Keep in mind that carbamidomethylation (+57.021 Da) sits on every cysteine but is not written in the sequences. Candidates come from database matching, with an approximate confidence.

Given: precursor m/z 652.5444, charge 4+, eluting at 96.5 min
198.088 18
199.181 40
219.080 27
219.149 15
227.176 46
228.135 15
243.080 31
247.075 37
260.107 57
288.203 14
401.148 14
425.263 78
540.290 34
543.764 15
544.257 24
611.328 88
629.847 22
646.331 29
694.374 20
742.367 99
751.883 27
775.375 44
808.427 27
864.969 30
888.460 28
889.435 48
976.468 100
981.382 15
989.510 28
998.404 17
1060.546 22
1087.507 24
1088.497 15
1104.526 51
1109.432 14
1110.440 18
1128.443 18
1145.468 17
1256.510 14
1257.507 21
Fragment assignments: y2 (288.203) | y3 (425.263) | y4 (540.290) | y5 (611.328) | y6 (742.367) | y7 (889.435) | y8 (976.468) | y9 (1104.526) | b2 (260.107) | b9 (1110.440) | b10 (1257.507) | y9-NH3 (1087.507) | y9-H2O++ (543.764) | y9-NH3++ (544.257) | b2-NH3 (243.080) | int. VQ (228.135)
Best match: MQQGYDHSYFFVQSFMADHIR
Certainty: near certain, 99%
Mods: none; Elemental formula: C118H163N31O33S2; Mass error: +0.5 ppm; Explained intensity: 55%; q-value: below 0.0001; From protein: S-formylglutathione hydrolase (fghA, A1AXZ2)

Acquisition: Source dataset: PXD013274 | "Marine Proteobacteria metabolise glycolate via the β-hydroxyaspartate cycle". Organism of origin: Paracoccus denitrificans PD1222. Enzyme: trypsin. Data were collected on Q Exactive.